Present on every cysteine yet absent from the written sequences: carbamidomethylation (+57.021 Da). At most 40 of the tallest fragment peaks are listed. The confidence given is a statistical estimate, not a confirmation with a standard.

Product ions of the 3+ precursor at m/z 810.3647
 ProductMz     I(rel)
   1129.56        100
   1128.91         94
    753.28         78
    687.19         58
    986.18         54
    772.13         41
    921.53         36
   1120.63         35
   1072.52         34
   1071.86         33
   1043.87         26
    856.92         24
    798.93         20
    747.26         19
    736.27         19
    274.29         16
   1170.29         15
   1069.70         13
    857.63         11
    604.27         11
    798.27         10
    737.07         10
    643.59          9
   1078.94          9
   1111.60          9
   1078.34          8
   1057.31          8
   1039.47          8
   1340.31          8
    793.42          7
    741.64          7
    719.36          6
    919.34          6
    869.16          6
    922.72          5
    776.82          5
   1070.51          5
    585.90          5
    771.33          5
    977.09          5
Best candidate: TANGDEEVAAVSDNHSIDQSDVR 99%
Mods: none; Formula: C96H153N31O43; Monoisotopic mass: 2428.0739 Da; Error: -0.7 ppm; Share of listed intensity explained: 67%; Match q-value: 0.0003; Neutral mass: 2428.072 Da; Residues the ladder does not order: V8-A9, N14-H15, S16-I17, Q19-D21, V22-R23
Marked peaks:
274.29	y2
585.90	y10 2+
604.27	y5
643.59	y11 2+
687.19	b14 2+ or y12 2+
719.36	y6
736.27	y13 2+
753.28	y21 3+
772.13	y14 2+
776.82	y22 3+
798.27	b8-H2O or y15-H2O 2+
856.92	y16 2+
869.16	b9-H2O
919.34	y8
921.53	y17 2+
977.09	y18-H2O 2+
986.18	y18 2+
1043.87	y19 2+
1057.31	b11
1069.70	b21-H2O 2+
1071.86	y20 2+
1078.94	b21 2+
1128.91	y21 2+
1170.29	y10

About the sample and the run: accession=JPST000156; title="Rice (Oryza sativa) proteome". Species of origin: Oryza sativa. Digest: trypsin. Data acquired on LTQ Orbitrap. Low-resolution MS/MS; allow 0.5 m/z on fragment masses.